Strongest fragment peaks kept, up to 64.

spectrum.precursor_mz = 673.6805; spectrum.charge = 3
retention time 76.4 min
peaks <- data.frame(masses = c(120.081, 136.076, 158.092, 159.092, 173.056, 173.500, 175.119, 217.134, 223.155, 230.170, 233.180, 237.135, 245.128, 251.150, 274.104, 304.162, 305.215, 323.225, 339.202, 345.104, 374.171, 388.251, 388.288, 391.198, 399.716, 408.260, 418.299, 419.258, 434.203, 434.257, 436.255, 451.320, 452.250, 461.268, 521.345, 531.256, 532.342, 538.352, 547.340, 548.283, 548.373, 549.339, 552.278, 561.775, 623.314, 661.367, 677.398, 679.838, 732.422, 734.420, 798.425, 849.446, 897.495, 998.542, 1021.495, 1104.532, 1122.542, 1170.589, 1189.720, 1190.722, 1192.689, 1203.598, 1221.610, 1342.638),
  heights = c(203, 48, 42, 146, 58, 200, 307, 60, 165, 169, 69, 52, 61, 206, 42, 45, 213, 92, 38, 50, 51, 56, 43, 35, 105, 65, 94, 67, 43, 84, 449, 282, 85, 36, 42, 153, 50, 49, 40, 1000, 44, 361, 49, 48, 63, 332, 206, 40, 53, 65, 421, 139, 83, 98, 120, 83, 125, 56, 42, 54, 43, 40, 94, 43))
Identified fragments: 120.081 is Imm-F, 158.092 is y1-NH3, 173.056 is internal GD, 175.119 is y1, 217.134 is internal PF-CO, 223.155 is internal HL-CO, 237.135 is internal VH, 245.128 is internal PF, 251.150 is internal HL, 274.104 is internal GDT, 304.162 is y2, 305.215 is intact tag, 345.104 is internal GDGD, 374.171 is internal PFE, 399.716 is y6++, 408.260 is a1, 434.203 is y3-NH3, 436.255 is b1, 521.345 is a2, 531.256 is y4-NH3, 548.283 is y4, 549.339 is b2, 661.367 is y5, 677.398 is b3, 679.838 is b10++, 734.420 is b4, 798.425 is y6, 849.446 is b5, 897.495 is y7, 998.542 is y8, 1021.495 is b7, 1104.532 is b8-H2O, 1122.542 is b8, 1170.589 is y10, 1203.598 is b9-H2O, 1221.610 is b9, 1342.638 is y12
Peptide call: (+304.21)-MLQGDGDTVHLPFER
Confidence: 0.99
Modified residues: a TMTpro tag on the N-terminus
Molecular formula: C82[13C]7H140N22[15N]2O27S
Monoisotopic mass: 2018.0216 Da
Mass error: -1.0 ppm
Intensity explained: 73%
Bond coverage: 12 of 14
Protein: Sodium bicarbonate cotransporter 3 (Slc4a7, Q9R1N3)
Residues: 1164-1178
Taxon: Rattus norvegicus

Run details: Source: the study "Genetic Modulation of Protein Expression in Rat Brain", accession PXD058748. Organism: Rattus norvegicus. Proteolysis: trypsin. MS/MS on Orbitrap Fusion, fragmentation by HCD.